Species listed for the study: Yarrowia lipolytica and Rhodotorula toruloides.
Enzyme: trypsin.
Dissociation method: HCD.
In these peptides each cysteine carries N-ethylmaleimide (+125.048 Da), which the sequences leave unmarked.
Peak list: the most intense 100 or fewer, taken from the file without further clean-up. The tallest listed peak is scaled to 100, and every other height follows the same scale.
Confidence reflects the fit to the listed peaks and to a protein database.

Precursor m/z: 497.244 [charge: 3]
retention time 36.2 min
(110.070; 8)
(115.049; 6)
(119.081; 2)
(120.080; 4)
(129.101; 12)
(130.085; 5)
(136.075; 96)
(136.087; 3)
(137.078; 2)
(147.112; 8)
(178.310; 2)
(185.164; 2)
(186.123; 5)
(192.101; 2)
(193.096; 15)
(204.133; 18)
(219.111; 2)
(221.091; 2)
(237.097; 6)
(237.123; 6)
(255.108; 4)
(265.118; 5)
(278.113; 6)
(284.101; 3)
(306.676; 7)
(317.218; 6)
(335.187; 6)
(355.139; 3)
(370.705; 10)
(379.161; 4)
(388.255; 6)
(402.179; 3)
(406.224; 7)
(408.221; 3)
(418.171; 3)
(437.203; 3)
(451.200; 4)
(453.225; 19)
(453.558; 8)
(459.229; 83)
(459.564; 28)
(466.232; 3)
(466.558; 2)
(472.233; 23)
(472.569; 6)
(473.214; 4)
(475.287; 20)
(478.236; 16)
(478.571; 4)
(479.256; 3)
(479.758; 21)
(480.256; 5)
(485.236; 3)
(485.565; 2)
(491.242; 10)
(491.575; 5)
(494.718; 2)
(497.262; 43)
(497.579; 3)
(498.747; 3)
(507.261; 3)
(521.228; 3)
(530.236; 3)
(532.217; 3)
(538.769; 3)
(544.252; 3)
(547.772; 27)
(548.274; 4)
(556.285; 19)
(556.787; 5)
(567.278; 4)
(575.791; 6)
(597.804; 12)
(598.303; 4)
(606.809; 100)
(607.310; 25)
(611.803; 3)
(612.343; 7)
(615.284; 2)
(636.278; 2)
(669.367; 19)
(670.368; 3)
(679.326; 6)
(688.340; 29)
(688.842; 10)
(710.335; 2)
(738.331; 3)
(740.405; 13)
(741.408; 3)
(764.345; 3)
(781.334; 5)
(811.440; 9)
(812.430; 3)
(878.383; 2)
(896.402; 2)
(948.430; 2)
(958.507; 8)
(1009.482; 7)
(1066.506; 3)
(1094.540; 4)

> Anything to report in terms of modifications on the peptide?
Yes. What should be reported: oxidation on H5.

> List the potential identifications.
#1 GGYTH[Oxidation]FAAGHSALGK, probability 90%

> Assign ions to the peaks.
  110.070 Imm-H
  115.049 b2
  120.080 Imm-F
  129.101 y1-H2O
  130.085 y1-NH3
  136.075 Imm-Y
  137.078 Imm-Y isotope
  147.112 y1
  186.123 y2-H2O
  193.096 internal-GY-CO
  204.133 y2
  219.111 internal-FA
  221.091 internal-GY
  237.097 internal-TH[Oxidation]-H2O
  237.123 internal-YT-CO
  255.108 internal-TH[Oxidation]
  265.118 internal-YT
  278.113 b3
  306.676 y6++
  317.218 y3
  335.187 y7++
  370.705 y8++
  379.161 b4
  388.255 y4
  402.179 b8-H2O++
  406.224 y9++
  418.171 internal-YTH[Oxidation]
  459.229 y13+++
  459.564 y13+++ isotope
  473.214 internal-TH[Oxidation]FA
  475.287 y5
  478.236 y14+++
  478.571 y14+++ isotope
  479.758 y10++
  480.256 y10++ isotope
  491.242 precursor-H2O+++
  491.575 precursor-H2O+++ isotope
  532.217 b5
  547.772 y11-NH3++
  548.274 y11-NH3++ isotope
  556.285 y11++
  556.787 y11++ isotope
  597.804 y12-H2O++
  598.303 y12-H2O++ isotope
  606.809 y12++
  607.310 y12++ isotope
  612.343 y6
  669.367 y7
  670.368 y7 isotope
  688.340 y13++
  688.842 y13++ isotope
  740.405 y8
  741.408 y8 isotope
  811.440 y9
  878.383 b9
  958.507 y10
  1094.540 y11-NH3